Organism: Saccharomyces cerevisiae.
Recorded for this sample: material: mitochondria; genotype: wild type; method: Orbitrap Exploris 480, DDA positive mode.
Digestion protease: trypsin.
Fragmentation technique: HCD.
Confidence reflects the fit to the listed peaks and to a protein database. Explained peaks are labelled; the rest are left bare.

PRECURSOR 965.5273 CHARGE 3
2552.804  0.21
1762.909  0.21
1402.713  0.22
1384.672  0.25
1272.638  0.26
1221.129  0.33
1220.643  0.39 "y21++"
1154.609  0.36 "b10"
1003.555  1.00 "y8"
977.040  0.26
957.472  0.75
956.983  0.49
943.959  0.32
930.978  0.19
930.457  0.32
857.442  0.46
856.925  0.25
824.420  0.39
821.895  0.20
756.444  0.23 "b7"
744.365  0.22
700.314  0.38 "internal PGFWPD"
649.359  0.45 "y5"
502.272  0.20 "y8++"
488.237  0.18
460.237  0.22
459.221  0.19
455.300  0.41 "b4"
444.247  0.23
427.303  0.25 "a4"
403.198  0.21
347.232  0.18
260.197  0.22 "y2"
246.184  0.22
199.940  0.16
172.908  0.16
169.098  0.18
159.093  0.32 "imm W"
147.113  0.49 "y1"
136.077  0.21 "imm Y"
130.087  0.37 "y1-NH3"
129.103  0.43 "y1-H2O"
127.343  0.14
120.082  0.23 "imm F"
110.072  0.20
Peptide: KLNVPGFWPDPATLNQIPKEPYEIK (0.90)
Molecular formula: C137H208N32O37
Calculated monoisotopic mass: 2893.5378 Da
Mass error: +7.7 ppm
Explained intensity: 44%
Bond coverage: 7 of 24
From protein: Protein PET100, mitochondrial (PET100, P38958)
Species: Saccharomyces cerevisiae